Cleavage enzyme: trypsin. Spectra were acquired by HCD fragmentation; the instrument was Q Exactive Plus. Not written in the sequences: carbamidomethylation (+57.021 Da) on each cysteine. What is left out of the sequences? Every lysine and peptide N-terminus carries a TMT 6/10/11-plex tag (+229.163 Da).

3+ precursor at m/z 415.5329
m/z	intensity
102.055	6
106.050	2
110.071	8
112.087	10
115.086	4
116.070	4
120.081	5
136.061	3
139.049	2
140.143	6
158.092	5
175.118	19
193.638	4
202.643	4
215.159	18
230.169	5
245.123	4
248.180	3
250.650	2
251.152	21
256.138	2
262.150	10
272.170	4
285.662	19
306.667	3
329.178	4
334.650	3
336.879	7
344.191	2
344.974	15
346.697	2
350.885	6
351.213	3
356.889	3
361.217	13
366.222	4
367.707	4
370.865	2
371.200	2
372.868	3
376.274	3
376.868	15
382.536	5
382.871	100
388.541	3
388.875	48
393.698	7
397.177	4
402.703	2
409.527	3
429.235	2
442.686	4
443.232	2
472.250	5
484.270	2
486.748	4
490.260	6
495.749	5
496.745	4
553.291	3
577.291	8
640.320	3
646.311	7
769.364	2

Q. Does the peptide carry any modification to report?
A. Yes, it has phosphorylation on S3.

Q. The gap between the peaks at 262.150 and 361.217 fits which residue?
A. Difference 99.067, in line with valine (V) (residue mass 99.068).

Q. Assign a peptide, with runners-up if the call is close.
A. RDS(ph)SEVSR
Posterior probability: 0.99

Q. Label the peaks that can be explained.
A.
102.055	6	immonium E
106.050	2	none
110.071	8	none
112.087	10	immonium R-NH3
115.086	4	none
116.070	4	none
120.081	5	none
136.061	3	none
139.049	2	none
140.143	6	none
158.092	5	y1-NH3
175.118	19	y1
193.638	4	b1^2
202.643	4	none
215.159	18	none
230.169	5	tag ion
245.123	4	y2-NH3
248.180	3	none
250.650	2	none
251.152	21	b2^2
256.138	2	none
262.150	10	y2
272.170	4	none
285.662	19	b3-H3PO4^2
306.667	3	none
329.178	4	b4-H3PO4^2
334.650	3	b3^2
336.879	7	none
344.191	2	y3-NH3
344.974	15	none
346.697	2	none
350.885	6	none
351.213	3	none
356.889	3	none
361.217	13	y3
366.222	4	none
367.707	4	none
370.865	2	none
371.200	2	none
372.868	3	none
376.274	3	none
376.868	15	none
382.536	5	none
382.871	100	parent-H3PO4^3
388.541	3	none
388.875	48	none
393.698	7	b5-H3PO4^2
397.177	4	none
402.703	2	none
409.527	3	parent-H2O^3
429.235	2	none
442.686	4	b5^2
443.232	2	b6-H3PO4^2
472.250	5	y4-H2O
484.270	2	b2-NH3
486.748	4	b7-H3PO4^2
490.260	6	y4
495.749	5	none
496.745	4	none
553.291	3	none
577.291	8	y5
640.320	3	none
646.311	7	y6-H3PO4
769.364	2	none